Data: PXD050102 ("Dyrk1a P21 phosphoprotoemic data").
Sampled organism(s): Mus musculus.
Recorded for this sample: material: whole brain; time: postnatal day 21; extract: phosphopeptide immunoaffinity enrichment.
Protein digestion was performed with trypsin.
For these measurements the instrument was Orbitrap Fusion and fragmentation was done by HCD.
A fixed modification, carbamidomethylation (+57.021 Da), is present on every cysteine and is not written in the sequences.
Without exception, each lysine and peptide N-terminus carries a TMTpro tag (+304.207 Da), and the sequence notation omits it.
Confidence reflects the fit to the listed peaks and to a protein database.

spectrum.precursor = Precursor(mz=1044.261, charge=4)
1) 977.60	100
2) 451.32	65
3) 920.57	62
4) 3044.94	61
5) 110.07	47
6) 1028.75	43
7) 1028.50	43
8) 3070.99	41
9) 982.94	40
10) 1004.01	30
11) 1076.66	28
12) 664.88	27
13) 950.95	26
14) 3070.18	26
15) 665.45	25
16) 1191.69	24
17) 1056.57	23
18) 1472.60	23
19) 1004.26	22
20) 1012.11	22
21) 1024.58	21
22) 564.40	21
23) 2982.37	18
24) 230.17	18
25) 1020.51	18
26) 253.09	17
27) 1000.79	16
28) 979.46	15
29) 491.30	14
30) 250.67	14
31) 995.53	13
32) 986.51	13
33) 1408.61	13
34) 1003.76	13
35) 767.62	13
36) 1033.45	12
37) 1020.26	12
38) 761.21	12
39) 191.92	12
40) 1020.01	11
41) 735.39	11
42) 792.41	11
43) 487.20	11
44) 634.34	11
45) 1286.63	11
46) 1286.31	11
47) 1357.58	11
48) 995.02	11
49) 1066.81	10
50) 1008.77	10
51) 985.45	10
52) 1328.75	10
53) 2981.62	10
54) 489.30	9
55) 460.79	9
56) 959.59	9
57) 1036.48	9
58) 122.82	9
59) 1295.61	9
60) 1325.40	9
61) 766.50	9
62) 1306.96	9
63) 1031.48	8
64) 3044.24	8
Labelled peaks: y1 (451.32), y2 (564.40), y3 (665.45), y4 (766.50), y6 (920.57), y6^2+ (460.79), y7 (977.60), y7^2+ (489.30), y8 (1076.66), y9 (1191.69), y10 (1328.75), y10^2+ (664.88), y17^2+ (1056.57), b3 (634.34), b4 (735.39), b5 (792.41), b10 (1357.58), b11 (1472.60), b25^3+ (1033.45), y7-H2O (959.59), y17-CH4SO^2+ (1024.58), b11-CH4SO (1408.61), b16-H3PO4^2+ (982.94), b17-H3PO4^2+ (1031.48), internal-HD (253.09), imm H (110.07)
Top candidate: AEETGM[Oxidation]SSEDDGLPRS[Phospho]PPEM[Oxidation]SLLHDVGPGTTIK
Confidence in the match: 98%
Lower-ranked matches: none in contention
Chemical formula: C160[13C]14H284N41[15N]4O66PS2
Theoretical neutral mass: 4172.9780 Da
Intensity explained: 49%
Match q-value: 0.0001
From protein: Capping protein inhibiting regulator of actin like (Cracdl, E9Q3M9)
Position in protein: 147-179
Organism: Mus musculus
Residues the ladder does not order: A1-E3, M6-D10, G12-S16, P17-L23, P28-G29